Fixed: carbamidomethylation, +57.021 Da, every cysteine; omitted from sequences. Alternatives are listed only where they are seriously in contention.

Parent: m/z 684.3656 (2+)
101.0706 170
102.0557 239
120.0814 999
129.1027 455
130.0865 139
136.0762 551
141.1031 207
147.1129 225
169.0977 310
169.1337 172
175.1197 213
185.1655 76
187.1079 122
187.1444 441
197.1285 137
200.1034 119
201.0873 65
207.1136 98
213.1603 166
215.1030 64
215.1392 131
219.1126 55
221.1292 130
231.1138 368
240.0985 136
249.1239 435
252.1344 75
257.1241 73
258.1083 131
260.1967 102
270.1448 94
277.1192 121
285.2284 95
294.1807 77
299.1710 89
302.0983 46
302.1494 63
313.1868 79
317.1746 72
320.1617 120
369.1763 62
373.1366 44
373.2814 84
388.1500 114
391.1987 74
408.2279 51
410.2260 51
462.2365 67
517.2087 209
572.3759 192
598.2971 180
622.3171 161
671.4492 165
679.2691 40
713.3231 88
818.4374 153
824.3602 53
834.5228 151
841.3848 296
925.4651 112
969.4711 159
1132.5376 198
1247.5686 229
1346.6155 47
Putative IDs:
#1 EFEQYVAQIIK | 0.99
Error: +2.5 ppm
Explained intensity: 42%
Protein match: Cyclic nucleotide-binding domain-containing protein (HMPREF9195_00353, A0AA87NTG0)
Protein positions: 109-119
Precursor neutral mass: 1366.717 Da
Fragment assignments: 101.0706 imm Q; 102.0557 a1; 120.0814 imm F; 129.1027 y1-H2O; 130.0865 y1-NH3; 136.0762 imm Y; 147.1129 y1; 249.1239 a2; 260.1967 y2; 277.1192 b2; 299.1710 internal-VAQ; 313.1868 internal-AQI; 373.2814 y3; 388.1500 b3-H2O; 391.1987 internal-QYV; 462.2365 internal-QYVA; 572.3759 y5; 671.4492 y6; 679.2691 b5-H2O

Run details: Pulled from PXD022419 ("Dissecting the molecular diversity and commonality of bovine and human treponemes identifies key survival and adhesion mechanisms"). The protease used was trypsin. The data come from Q Exactive.